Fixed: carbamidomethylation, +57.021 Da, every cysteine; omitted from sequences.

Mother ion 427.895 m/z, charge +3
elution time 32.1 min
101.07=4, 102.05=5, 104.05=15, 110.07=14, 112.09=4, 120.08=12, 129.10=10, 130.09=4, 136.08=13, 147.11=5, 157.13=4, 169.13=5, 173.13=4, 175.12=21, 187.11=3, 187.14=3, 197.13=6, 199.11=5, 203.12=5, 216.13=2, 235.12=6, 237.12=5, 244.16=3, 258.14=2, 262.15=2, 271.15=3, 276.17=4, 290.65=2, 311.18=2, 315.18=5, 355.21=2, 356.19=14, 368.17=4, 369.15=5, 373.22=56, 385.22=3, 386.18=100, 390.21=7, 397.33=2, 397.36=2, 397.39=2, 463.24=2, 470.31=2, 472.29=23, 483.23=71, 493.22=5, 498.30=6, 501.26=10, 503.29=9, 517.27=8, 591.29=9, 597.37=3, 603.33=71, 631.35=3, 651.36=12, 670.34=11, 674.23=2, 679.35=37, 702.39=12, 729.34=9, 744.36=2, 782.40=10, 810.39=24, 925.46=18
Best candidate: RNDPPVMVPTR
Chance of being right: 0.99
Modifications: none | Elemental formula: C54H92N18O16S | Monoisotopic mass: 1280.6659 Da | Intensity explained: 69% | Backbone bonds with an ion: 9 of 10 | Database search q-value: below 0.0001 | Neutral mass: 1280.663 Da
Assignments: {"b3": 386.18, "y5": 603.33, "b4": 483.23, "y3": 373.22, "b6": 679.35, "b7": 810.39, "y4": 472.29, "y1": 175.12, "immonium M": 104.05, "y3-NH3": 356.19, "y6": 702.39, "a6": 651.36, "a7": 782.40, "int(PV)": 197.13, "b3-NH3": 369.15, "int(PV-CO)": 169.13, "int(PT)": 199.11, "b3-H2O": 368.17, "y2": 276.17, "immonium R-NH3": 112.09, "b2": 271.15, "y3^2": 187.11, "y3-H2O": 355.21, "b5^2": 290.65}

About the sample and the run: The specimen is from Schistosoma mansoni. The sample: material: esophageal fragment of adult worm; time: adult, 45 days after mouse infection. The digesting enzyme was trypsin. Acquisition was done on Q Exactive HF.